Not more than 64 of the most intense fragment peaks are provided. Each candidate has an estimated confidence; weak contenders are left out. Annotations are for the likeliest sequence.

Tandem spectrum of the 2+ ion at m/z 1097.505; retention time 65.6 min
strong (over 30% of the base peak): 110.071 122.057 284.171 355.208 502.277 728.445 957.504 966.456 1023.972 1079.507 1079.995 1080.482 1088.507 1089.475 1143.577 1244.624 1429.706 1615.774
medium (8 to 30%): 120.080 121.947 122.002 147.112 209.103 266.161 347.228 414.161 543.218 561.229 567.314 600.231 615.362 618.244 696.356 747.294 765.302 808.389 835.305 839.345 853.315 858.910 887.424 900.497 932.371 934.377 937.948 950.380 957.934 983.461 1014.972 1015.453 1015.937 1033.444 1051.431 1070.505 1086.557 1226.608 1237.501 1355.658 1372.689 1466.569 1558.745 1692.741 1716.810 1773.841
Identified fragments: 110.071 immonium H, 120.080 immonium F, 147.112 y1, 209.103 int. AH, 266.161 y2-H2O, 284.171 y2, 355.208 y3, 502.277 y4, 561.229 b6-H2O, 615.362 y5, 618.244 b7-H2O, 728.445 y6, 747.294 b8-H2O, 765.302 b8, 808.389 y16 2+, 858.910 y17 2+, 887.424 y18 2+, 900.497 y8, 932.371 b10-H2O, 937.948 y19 2+, 950.380 b10, 957.504 y9, 957.934 y20-NH3 2+, 966.456 y20 2+, 1014.972 y21-H2O 2+, 1015.453 b21-H2O 2+, 1015.937 b21-NH3 2+, 1023.972 y21 2+, 1051.431 b11, 1086.557 y10, 1088.507 parent-H2O 2+, 1143.577 y11, 1226.608 y12-H2O, 1237.501 b13, 1244.624 y12, 1355.658 y13-NH3, 1372.689 y13, 1429.706 y14, 1466.569 b16, 1558.745 y15, 1615.774 y16, 1692.741 b18, 1716.810 y17, 1773.841 y18
Proposed peptide: FN(+0.98)GTGTGEGQTGEGGDLIFAHK 99%
PTMs: deamidation on N2; Calculated monoisotopic mass: 2192.9974 Da; Share of listed intensity explained: 76%; Bonds covered: 20 of 21; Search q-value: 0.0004; Observed mass: 2192.995 Da

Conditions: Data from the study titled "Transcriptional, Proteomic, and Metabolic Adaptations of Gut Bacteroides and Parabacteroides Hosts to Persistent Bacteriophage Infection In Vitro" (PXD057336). Protein cleavage by trypsin. Acquisition: HCD on Orbitrap Exploris 480.